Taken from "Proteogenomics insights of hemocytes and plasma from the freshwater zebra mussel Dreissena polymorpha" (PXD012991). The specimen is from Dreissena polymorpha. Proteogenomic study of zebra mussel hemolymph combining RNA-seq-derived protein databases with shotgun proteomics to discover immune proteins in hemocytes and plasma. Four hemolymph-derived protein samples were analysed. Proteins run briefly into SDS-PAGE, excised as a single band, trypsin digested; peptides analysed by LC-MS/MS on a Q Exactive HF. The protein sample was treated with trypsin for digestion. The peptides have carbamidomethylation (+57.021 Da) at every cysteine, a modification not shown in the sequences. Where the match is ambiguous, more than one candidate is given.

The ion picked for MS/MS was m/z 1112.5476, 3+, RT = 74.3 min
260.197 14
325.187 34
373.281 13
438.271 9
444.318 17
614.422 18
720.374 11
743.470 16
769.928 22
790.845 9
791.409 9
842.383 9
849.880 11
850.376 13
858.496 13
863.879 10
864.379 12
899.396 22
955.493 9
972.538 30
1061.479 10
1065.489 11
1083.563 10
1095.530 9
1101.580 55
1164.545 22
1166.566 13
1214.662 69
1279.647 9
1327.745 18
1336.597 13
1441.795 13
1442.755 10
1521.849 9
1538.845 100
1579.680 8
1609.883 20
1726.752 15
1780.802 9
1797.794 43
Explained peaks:
  260.197 y2 +LK
  373.281 y3 +L
  444.318 y4 +A
  614.422 y6 +GL
  743.470 y7 +E
  858.496 y8 +D
  972.538 y9 +N
  1101.580 y10 +E
  1214.662 y11 +L
  1327.745 y12 +I
  1441.795 y13 +N
  1538.845 y14 +P
  769.928 y14^2
  1609.883 y15 +A
  720.374 b6
  791.409 b7 +A
  1065.489 b9 +CN
  1164.545 b10 +V
  1336.597 b12 +GD
  1579.680 b15 +EGG
  1726.752 b16 +F
  863.879 b16^2
  1797.794 b17 +A
  899.396 b17^2
  1061.479 b20^2 +PNI
  1083.563 y10-H2O
  325.187 PNI internal
  438.271 PNIL internal
  864.379 b16^2 isotope
Candidates:
#1 KKYGQDACNVGDEGGFAPNILENDEGLALLK (near certain)
PTMs: only the fixed ones
Formula: C144H227N39O50S
Precursor error: +2.1 ppm
Matched intensity: 86%
Bonds covered: 19 of 30
Source protein: Enolase (DPMN_159151, A0A9D4IQG2)
Position in protein: 198-228
Precursor neutral mass: 3334.621 Da